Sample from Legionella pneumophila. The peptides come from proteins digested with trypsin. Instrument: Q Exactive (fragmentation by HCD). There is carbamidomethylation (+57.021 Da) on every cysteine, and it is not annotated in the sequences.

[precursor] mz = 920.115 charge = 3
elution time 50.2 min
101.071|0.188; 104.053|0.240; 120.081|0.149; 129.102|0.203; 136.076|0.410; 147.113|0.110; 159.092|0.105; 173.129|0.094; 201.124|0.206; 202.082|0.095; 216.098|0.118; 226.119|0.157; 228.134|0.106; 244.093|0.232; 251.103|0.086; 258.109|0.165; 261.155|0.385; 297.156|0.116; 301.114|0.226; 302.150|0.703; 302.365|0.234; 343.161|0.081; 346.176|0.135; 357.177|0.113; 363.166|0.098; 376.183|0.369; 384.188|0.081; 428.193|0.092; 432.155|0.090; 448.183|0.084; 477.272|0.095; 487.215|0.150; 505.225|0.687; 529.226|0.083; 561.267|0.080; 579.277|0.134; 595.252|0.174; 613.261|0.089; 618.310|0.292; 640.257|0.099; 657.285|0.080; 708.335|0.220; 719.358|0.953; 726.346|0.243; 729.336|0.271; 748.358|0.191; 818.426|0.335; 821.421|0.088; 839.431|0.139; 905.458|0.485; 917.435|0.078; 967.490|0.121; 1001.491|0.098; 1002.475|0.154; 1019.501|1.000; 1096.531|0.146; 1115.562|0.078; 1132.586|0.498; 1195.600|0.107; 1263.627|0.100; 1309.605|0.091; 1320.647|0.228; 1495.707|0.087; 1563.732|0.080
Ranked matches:
1) ISYSQFLQEVDQGMINSVTIEDNK: secure, 99%
Molecular formula: C119H188N30O43S; Backbone bonds with an ion: 19 of 23; Protein match: ATP-dependent zinc metalloprotease FtsH (ftsH, A0AAN5T7W4); Protein positions: 35-58; Organism: Legionella pneumophila
Peak identities: {"immonium Q": 101.071, "immonium M": 104.053, "immonium F": 120.081, "y1-H2O": 129.102, "immonium Y": 136.076, "y1": 147.113, "a2": 173.129, "b2": 201.124, "internal NS": 202.082, "internal SQ": 216.098, "internal IN": 228.134, "internal DQ": 244.093, "internal SY": 251.103, "internal QE": 258.109, "y2": 261.155, "internal DQG": 301.114, "internal VDQ": 343.161, "b3-H2O": 346.176, "internal QEV": 357.177, "internal SQF": 363.166, "y3": 376.183, "internal DQGM": 432.155, "y4-H2O": 487.215, "y4": 505.225, "b5-H2O": 561.267, "b5": 579.277, "y5": 618.310, "b6-H2O": 708.335, "y6": 719.358, "b6": 726.346, "y7": 818.426, "b7-H2O": 821.421, "b7": 839.431, "y8": 905.458, "b8": 967.490, "y9-H2O": 1001.491, "y9-NH3": 1002.475, "y9": 1019.501, "b9": 1096.531, "y10-NH3": 1115.562, "y10": 1132.586, "b10": 1195.600, "y11": 1263.627, "y12": 1320.647, "b13": 1495.707, "y14": 1563.732}